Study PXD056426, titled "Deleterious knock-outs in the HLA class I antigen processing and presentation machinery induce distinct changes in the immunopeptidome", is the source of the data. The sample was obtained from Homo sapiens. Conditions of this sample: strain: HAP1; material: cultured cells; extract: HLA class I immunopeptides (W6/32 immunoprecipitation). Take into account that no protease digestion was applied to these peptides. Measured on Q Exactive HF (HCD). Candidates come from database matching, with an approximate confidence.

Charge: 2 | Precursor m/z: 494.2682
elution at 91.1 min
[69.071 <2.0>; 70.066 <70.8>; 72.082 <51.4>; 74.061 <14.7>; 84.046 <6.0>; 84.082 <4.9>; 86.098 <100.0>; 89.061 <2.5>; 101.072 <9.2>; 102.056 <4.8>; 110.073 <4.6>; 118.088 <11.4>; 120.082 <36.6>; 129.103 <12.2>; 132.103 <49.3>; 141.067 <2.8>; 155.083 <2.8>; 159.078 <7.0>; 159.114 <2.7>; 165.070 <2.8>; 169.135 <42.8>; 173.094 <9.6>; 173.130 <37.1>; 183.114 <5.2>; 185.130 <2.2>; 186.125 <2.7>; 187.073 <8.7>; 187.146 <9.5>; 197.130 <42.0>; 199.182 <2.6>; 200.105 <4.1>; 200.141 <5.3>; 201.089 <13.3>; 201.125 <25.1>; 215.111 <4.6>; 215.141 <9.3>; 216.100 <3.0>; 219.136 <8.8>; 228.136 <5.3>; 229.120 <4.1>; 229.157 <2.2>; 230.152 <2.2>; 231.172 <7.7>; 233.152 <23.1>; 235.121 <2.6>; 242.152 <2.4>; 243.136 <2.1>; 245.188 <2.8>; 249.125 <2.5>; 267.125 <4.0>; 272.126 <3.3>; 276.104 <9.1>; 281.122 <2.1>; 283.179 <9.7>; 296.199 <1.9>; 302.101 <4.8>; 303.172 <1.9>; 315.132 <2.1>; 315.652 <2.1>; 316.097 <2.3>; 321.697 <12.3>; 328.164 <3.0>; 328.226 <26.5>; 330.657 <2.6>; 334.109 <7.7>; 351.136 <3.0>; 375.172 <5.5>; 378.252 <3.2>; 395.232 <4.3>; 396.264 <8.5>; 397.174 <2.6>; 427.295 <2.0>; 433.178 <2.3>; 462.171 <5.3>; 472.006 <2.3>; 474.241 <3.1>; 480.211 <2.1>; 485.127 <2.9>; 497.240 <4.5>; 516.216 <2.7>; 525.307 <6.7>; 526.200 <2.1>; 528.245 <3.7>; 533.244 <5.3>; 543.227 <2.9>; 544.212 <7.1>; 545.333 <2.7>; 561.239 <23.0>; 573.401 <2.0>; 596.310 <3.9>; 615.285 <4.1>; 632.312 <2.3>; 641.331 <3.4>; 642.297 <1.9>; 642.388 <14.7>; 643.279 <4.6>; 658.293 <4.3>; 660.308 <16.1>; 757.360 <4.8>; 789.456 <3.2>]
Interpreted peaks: {"imm P": 70.07, "imm V": 72.08, "imm E-H2O": 84.05, "imm L/I": 86.10, "imm Q": 101.07, "imm E": 102.06, "y(1)": 132.10, "a(2)": 159.08, "int. VP-CO": 169.14, "b(2)": 187.07, "int. VP": 197.13, "int. QV-CO": 200.14, "int. QV": 228.14, "y(2)": 231.17, "int. M(+15.99)Q": 276.10, "int. VVP": 296.20, "b(3)-H2O": 316.10, "y(3)": 328.23, "b(3)": 334.11, "int. M(+15.99)QV": 375.17, "y(4)": 427.30, "b(4)": 462.17, "int. M(+15.99)QVV": 474.24, "b(5)-CH4SO": 497.24, "a(5)": 533.24, "b(5)-H2O": 543.23, "b(5)-NH3": 544.21, "b(5)": 561.24, "b(6)-CH4SO": 596.31, "a(6)": 632.31, "b(6)-H2O": 642.30, "b(6)-NH3": 643.28, "b(6)": 660.31, "b(7)": 757.36}
Rank 1: GEM(+15.99)QVVPVL [99%]
Backbone bonds with an ion: 7 of 8
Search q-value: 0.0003
Source protein: Exosome RNA helicase MTR4 (MTREX, P42285)
Species: Homo sapiens
Order not shown by the fragments: G1-E2